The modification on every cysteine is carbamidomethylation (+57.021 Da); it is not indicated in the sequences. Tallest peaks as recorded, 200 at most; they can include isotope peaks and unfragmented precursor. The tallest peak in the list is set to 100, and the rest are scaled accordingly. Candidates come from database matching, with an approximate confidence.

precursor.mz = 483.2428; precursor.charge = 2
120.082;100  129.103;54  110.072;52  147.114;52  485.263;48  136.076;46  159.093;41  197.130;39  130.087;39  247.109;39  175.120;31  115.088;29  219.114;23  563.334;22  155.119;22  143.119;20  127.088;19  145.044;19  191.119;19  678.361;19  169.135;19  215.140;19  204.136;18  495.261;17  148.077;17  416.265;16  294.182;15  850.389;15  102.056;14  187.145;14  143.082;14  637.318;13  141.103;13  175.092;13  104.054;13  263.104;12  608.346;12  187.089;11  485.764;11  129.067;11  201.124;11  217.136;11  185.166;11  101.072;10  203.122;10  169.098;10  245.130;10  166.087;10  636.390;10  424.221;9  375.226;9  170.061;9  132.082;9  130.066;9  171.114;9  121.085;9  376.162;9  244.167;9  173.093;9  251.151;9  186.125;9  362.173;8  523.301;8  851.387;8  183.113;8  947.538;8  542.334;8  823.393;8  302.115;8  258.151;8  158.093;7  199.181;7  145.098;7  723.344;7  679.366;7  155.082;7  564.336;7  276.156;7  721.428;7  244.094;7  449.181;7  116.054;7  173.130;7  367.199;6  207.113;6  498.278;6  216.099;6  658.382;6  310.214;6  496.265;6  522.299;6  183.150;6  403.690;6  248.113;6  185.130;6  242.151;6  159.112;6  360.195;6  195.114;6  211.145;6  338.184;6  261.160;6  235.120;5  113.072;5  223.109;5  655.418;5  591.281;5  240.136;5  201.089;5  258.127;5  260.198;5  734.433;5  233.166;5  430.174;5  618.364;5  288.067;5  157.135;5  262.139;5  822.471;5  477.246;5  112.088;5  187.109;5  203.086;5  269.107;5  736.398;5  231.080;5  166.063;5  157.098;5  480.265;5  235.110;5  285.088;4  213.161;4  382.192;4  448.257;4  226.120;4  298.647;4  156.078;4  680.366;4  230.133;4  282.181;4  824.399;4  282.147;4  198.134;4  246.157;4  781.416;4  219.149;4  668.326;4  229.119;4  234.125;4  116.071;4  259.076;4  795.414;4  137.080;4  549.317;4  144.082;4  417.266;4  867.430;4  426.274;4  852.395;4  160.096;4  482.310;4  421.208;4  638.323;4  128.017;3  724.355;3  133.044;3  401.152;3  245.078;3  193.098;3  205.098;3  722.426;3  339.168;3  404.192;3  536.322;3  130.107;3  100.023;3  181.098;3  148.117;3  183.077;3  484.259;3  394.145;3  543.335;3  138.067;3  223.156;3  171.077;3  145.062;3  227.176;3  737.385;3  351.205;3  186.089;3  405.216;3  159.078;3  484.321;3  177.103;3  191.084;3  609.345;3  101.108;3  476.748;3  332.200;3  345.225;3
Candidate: AAWDFVEK
Match confidence: 0.99
PTMs: none | Chemical formula: C46H64N10O13 | Monoisotopic mass: 964.4654 Da | Error: +5.8 ppm | Matched intensity: 24% | Bond coverage: 6 of 7 | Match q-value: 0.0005 | Species: Candida albicans | Precursor neutral mass: 964.471 Da | Stretches of unproven order: none
Peak annotations: 101.11 -> imm. K, 102.06 -> imm. E, 115.09 -> a2, 120.08 -> imm. F, 121.09 -> imm. F iso1, 129.10 -> y1-H2O, 130.09 -> y1-NH3, 130.11 -> y1-H2O iso1, 143.08 -> b2, 147.11 -> y1, 148.12 -> y1 iso1, 159.09 -> imm. W, 160.10 -> imm. W iso1, 258.15 -> y2-H2O, 276.16 -> y2, 362.17 -> int DFV, 375.23 -> y3, 403.69 -> y6-NH3 2+, 404.19 -> y6-NH3 2+ iso1, 449.18 -> int WDF, 522.30 -> y4, 637.32 -> y5, 638.32 -> y5 iso1, 823.39 -> y6, 824.40 -> y6 iso1

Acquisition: Organism of origin: Candida albicans. The sample: material: isolated mitochondria; extract: FASP trypsin digest. The sample was digested using trypsin. Which instrument and fragmentation? LTQ Orbitrap Elite and HCD.